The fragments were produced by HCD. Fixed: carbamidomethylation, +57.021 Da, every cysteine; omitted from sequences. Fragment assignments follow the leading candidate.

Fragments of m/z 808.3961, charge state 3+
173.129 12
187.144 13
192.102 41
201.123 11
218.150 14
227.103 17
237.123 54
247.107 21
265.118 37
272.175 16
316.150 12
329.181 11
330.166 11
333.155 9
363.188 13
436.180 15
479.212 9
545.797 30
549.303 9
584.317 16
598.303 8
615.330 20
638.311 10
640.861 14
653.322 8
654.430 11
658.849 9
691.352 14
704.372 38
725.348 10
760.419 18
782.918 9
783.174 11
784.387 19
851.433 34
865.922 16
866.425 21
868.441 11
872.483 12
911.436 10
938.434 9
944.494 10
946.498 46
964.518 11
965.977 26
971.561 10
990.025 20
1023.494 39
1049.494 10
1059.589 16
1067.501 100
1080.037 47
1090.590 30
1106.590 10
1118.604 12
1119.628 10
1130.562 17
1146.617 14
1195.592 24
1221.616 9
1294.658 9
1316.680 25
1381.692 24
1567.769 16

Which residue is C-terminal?
Lysine, symbol K.

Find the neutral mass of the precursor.
Evaluating 3 × (m/z − 1.00728) gives 2422.166 Da.

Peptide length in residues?
22 residues.

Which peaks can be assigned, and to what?
| m/z | ion |
|---|---|
| 201.123 | y2-NH3 |
| 218.150 | y2 |
| 237.123 | a2 |
| 247.107 | b2-H2O |
| 265.118 | b2 |
| 316.150 | LDS internal |
| 329.181 | y3-H2O |
| 330.166 | y3-NH3 |
| 479.212 | DSLY internal |
| 598.303 | y12^2 |
| 638.311 | y6 |
| 691.352 | y14^2 |
| 725.348 | y7 |
| 784.387 | y15^2 |
| 865.922 | y16^2 |
| 866.425 | y16^2 M+1 |
| 965.977 | y18^2 |
| 1023.494 | y19^2 |
| 1049.494 | y11-H2O |
| 1067.501 | y11 |
| 1080.037 | y20^2 |
| 1130.562 | y21^2 |
| 1195.592 | y12 |
| 1294.658 | y13 |
| 1381.692 | y14 |
| 1567.769 | y15 |

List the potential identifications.
YTLDSLYWSVKPASSSFGSEAK [99%]